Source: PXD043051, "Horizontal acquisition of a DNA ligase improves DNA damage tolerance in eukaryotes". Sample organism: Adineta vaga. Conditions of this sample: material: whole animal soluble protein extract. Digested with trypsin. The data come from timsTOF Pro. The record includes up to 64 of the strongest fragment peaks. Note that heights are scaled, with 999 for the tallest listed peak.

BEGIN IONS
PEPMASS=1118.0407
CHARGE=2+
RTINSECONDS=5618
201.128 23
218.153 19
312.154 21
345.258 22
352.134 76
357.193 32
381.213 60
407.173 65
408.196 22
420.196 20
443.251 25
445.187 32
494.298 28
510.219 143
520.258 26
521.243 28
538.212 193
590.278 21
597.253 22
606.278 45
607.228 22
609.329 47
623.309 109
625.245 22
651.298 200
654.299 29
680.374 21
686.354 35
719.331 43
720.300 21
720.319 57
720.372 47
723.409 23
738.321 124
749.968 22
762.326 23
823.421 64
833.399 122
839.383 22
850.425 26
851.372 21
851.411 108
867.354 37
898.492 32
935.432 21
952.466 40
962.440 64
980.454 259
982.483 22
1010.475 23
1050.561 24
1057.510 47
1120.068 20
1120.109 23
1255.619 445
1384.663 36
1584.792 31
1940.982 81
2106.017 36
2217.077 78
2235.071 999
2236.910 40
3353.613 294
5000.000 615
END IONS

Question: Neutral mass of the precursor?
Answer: Computed: 2234.067 Da. Method: (m/z − 1.00728) × 2.

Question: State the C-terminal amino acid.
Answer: Lysine (K)

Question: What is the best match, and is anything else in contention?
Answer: MYGWLSLEPTGDYIDLYAK
Reliability: 99%
Competing matches: none

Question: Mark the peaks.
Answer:
218.15,y(2)+
381.21,y(3)+
494.30,y(4)+
609.33,y(5)+
1057.51,y(9)+
1255.62,y(11)+
1384.66,y(12)+
1584.79,y(14)+
1940.98,y(17)+
352.13,b(3)+
538.21,b(4)+
651.30,b(5)+
738.32,b(6)+
851.41,b(7)+
980.45,b(8)+
982.48,y(8)-H2O+
520.26,y(9)-H2O++
720.32,b(6)-H2O+
833.40,b(7)-H2O+
962.44,b(8)-H2O+
510.22,a(4)+
823.42,a(7)+
952.47,a(8)+
2235.07,prec+
357.19,int(GWL)
407.17,int(YGW)
443.25,int(LSLE)